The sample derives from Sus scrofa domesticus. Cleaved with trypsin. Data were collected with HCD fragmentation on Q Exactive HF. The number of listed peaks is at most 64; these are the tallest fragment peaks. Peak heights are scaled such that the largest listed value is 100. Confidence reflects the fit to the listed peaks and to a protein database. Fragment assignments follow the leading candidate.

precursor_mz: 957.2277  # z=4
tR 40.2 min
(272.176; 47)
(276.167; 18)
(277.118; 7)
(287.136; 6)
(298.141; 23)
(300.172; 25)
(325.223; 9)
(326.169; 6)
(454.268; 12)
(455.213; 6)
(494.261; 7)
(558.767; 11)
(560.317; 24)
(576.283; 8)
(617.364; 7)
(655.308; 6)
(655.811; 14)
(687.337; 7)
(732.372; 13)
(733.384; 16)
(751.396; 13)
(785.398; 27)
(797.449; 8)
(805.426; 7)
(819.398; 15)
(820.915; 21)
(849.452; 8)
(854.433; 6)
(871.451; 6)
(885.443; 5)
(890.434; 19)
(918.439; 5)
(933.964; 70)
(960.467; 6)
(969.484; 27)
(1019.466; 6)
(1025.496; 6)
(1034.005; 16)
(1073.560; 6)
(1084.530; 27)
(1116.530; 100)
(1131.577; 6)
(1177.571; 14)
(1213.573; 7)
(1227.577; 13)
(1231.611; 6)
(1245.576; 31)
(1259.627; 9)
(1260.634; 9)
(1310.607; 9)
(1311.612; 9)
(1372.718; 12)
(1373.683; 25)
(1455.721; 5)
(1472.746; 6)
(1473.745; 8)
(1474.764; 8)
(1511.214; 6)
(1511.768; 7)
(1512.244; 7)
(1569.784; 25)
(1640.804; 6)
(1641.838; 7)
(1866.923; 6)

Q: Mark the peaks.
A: 276.17 y(2) | 560.32 y(5) | 819.40 y(8) | 890.43 y(9) | 1116.53 y(11) | 558.77 y(11)^2 | 1245.58 y(12) | 687.34 y(13)^2 | 1472.75 y(14) | 1569.78 y(15) | 785.40 y(15)^2 | 820.92 y(16)^2 | 885.44 y(17)^2 | 1866.92 y(18) | 933.96 y(18)^2 | 969.48 y(19)^2 | 1034.01 y(20)^2 | 1084.53 y(21)^2 | 300.17 b(2) | 576.28 b(4) | 805.43 b(6) | 1259.63 b(10) | 1372.72 b(11) | 1455.72 y(14)-NH3 | 1025.50 y(20)-NH3^2 | 871.45 b(15)-H2O^2 | 272.18 a(2) | 277.12 int FE | 287.14 int TGQ | 298.14 int EAP | 325.22 int PVK | 326.17 int PLD | 454.27 int KPLD | 455.21 int PLDE | 494.26 int PEAPV | 1260.63 b(10)+i | 1473.75 y(14)+i

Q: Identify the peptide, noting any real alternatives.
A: WLFETKPLDELTGQTEAPEAPVKEPEASGDVQGTR
Estimated confidence: 0.99

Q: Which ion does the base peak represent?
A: The ion at m/z 1116.530 is y(11), corresponding to the last 11 residues (PEASGDVQGTR), charge 1+.

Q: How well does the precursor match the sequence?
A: The calculated m/z comes out at 957.2259, for an error of +1.9 ppm.

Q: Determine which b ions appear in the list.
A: b2, b4, b6, b10 and b11.